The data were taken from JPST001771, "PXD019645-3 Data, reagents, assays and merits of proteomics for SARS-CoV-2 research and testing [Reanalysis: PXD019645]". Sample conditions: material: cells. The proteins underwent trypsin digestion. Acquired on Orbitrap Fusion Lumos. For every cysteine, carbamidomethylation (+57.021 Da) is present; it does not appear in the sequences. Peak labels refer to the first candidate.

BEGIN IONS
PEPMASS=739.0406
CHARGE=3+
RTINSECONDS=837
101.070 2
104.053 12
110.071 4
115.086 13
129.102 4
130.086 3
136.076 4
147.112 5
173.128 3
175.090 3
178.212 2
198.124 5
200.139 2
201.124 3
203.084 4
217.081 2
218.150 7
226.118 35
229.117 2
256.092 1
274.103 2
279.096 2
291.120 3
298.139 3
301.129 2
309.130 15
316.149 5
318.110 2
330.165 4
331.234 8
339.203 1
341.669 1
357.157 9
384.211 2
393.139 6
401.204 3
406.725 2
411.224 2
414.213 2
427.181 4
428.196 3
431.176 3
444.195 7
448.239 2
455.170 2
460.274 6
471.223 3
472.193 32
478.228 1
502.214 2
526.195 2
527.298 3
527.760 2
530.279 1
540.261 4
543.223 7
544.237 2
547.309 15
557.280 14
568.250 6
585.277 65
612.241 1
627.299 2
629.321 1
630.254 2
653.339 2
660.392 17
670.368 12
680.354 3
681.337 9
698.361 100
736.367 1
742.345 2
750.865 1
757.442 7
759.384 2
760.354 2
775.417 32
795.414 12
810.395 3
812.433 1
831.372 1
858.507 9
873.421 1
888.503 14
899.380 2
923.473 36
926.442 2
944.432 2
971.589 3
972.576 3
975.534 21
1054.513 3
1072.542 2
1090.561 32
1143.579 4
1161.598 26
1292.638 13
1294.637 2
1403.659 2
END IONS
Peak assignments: y1 +K = 147.112; y2 +A = 218.150; y3 +L = 331.234; y4 +E = 460.274; y5 +S = 547.309; y6 +L = 660.392; y7 +D = 775.417; y8 +L = 888.503; y9 +S = 975.534; y10 +D = 1090.561; y11 +A = 1161.598; y12 +M = 1292.638; y14++ +PQ = 759.384; b3 +NGH = 309.130; b4 +Y = 472.193; b5 +I = 585.277; b6 +I = 698.361; b7 +P = 795.414; b8 +Q = 923.473; b9 +M = 1054.513; b9++ = 527.760; y1-H2O = 129.102; y1-NH3 = 130.086; y2-H2O = 200.139; y2-NH3 = 201.124; y5-NH3 = 530.279; y10-H2O = 1072.542; y11-H2O = 1143.579; y13-NH3 = 1403.659; y14-NH3++ = 750.865; b3-H2O = 291.120; b4-NH3 = 455.170; b5-NH3 = 568.250; b6-H2O = 680.354; b6-NH3 = 681.337; a5 = 557.280; a6 = 670.368; int(MA-CO) = 175.090; int(PQ-CO) = 198.124; int(MA) = 203.084; int(SE) = 217.081; int(PQ) = 226.118; int(LD) = 229.117; int(ADS-H2O) = 256.092; int(ADS) = 274.103; int(DSL-H2O) = 298.139; int(HY) = 301.129; int(DSL) = 316.149; int(MAD) = 318.110; int(LSE) = 330.165; int(IPQ) = 339.203; int(PQM) = 357.157; int(SELA) = 401.204; int(HYI) = 414.213; int(PQMA) = 428.196; int(DSLD) = 431.176; int(HYII) = 527.298; int(PQMAD) = 543.223; int(PQMADS) = 630.254; imm. Q = 101.070; imm. M = 104.053; imm. H = 110.071; imm. Y = 136.076
Putative peptide: NGHYIIPQMADSLDLSELAK 0.99
Modified residues: none | Elemental formula: C97H155N25O32S | Intensity explained: 86% | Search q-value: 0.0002 | Neutral mass: 2214.100 Da | Residues the ladder does not order: N1-H3